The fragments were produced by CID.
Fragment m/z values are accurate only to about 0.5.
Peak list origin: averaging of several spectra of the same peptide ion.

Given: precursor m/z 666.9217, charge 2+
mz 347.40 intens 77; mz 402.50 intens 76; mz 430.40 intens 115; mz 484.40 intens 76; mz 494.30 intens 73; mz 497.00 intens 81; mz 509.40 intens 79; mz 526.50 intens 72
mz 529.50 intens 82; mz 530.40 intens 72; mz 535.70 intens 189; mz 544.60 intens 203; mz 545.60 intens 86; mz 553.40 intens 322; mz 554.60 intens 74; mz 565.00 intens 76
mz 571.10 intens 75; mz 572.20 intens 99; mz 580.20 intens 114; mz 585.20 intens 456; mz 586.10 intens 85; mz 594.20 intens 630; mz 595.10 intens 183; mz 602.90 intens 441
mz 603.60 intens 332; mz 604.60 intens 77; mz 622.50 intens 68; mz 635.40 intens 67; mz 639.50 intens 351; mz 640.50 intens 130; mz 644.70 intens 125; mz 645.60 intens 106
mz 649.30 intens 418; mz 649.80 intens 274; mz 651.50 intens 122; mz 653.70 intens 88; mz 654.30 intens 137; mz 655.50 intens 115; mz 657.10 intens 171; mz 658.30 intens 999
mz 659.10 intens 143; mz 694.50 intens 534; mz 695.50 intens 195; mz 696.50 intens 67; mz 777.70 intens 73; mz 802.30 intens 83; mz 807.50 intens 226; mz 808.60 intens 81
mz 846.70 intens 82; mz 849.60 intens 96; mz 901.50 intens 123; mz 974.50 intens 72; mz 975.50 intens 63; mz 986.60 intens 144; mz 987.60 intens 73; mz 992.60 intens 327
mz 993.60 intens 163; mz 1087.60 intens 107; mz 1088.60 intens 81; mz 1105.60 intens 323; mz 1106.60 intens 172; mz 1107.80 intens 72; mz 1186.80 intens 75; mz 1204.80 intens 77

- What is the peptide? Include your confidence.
  KVIGQLPLHTVK (secure, 99%)

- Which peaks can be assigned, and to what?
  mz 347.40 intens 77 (y3); mz 402.50 intens 76 (?); mz 430.40 intens 115 (?); mz 484.40 intens 76 (y4); mz 494.30 intens 73 (?); mz 497.00 intens 81 (y9++); mz 509.40 intens 79 (b5-NH3); mz 526.50 intens 72 (b5)
mz 529.50 intens 82 (?); mz 530.40 intens 72 (?); mz 535.70 intens 189 (?); mz 544.60 intens 203 (?); mz 545.60 intens 86 (?); mz 553.40 intens 322 (y10++); mz 554.60 intens 74 (?); mz 565.00 intens 76 (?)
mz 571.10 intens 75 (?); mz 572.20 intens 99 (?); mz 580.20 intens 114 (?); mz 585.20 intens 456 (?); mz 586.10 intens 85 (?); mz 594.20 intens 630 (?); mz 595.10 intens 183 (?); mz 602.90 intens 441 (y11++)
mz 603.60 intens 332 (?); mz 604.60 intens 77 (?); mz 622.50 intens 68 (b6-NH3); mz 635.40 intens 67 (?); mz 639.50 intens 351 (b6); mz 640.50 intens 130 (b6 M+1); mz 644.70 intens 125 (?); mz 645.60 intens 106 (?)
mz 649.30 intens 418 (?); mz 649.80 intens 274 (?); mz 651.50 intens 122 (?); mz 653.70 intens 88 (?); mz 654.30 intens 137 (?); mz 655.50 intens 115 (?); mz 657.10 intens 171 (?); mz 658.30 intens 999 (parent-H2O++)
mz 659.10 intens 143 (?); mz 694.50 intens 534 (y6); mz 695.50 intens 195 (y6 M+1); mz 696.50 intens 67 (?); mz 777.70 intens 73 (?); mz 802.30 intens 83 (?); mz 807.50 intens 226 (y7); mz 808.60 intens 81 (y7 M+1)
mz 846.70 intens 82 (?); mz 849.60 intens 96 (b8); mz 901.50 intens 123 (?); mz 974.50 intens 72 (y9-H2O); mz 975.50 intens 63 (?); mz 986.60 intens 144 (b9); mz 987.60 intens 73 (b9 M+1); mz 992.60 intens 327 (y9)
mz 993.60 intens 163 (y9 M+1); mz 1087.60 intens 107 (b10); mz 1088.60 intens 81 (?); mz 1105.60 intens 323 (y10); mz 1106.60 intens 172 (y10 M+1); mz 1107.80 intens 72 (?); mz 1186.80 intens 75 (?); mz 1204.80 intens 77 (y11)